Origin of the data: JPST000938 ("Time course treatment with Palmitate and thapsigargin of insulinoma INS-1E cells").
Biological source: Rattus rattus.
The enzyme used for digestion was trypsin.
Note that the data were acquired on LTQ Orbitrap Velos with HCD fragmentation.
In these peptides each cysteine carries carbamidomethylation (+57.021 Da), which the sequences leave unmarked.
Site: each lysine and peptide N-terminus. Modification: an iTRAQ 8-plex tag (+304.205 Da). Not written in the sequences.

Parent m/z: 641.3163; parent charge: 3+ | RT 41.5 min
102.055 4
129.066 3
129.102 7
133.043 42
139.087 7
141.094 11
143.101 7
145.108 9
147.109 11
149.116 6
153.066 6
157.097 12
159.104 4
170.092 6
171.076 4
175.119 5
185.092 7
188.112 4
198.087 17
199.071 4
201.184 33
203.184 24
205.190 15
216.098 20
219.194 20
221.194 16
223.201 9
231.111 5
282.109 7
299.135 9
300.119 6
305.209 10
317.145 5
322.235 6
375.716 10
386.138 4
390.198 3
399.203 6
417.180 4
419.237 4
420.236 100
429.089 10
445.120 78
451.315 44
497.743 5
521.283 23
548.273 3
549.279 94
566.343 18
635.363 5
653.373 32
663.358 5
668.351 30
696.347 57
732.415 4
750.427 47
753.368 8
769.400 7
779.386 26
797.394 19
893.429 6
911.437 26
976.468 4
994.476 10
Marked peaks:
| m/z | ion |
|---|---|
| 451.315 | y1 +K |
| 566.343 | y2 +D |
| 653.373 | y3 +S |
| 750.427 | y4 +P |
| 375.716 | y4^2 |
| 420.236 | b1 +D |
| 549.279 | b2 +E |
| 696.347 | b3 +F |
| 797.394 | b4 +T |
| 911.437 | b5 +N |
| 635.363 | y3-18 |
| 732.415 | y4-18 |
| 497.743 | y6-17^2 |
| 779.386 | b4-18 |
| 893.429 | b5-18 |
| 994.476 | b6-18 |
| 521.283 | a2 |
| 668.351 | a3 |
| 769.400 | a4 |
| 157.097 | int. PS-28 |
| 185.092 | int. PS |
| 198.087 | int. TN-18 |
| 216.098 | int. TN |
| 282.109 | int. PSD-18 |
| 299.135 | int. TNT-18 |
| 300.119 | int. PSD |
| 317.145 | int. TNT |
| 102.055 | imm. E |
| 133.043 | imm. C(cam) |
| 305.209 | intact tag |
Likeliest peptide: DEFTNTCPSDK (prob. 0.99)
Chemical formula: C67[13C]14H128N20[15N]2O29S
Calculated monoisotopic mass: 1920.9349 Da
Explained intensity: 67%
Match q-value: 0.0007
From protein: Chloride intracellular channel protein 4 (Clic4, Q9Z0W7)
Location: 228-238
Order not shown by the fragments: T6-C7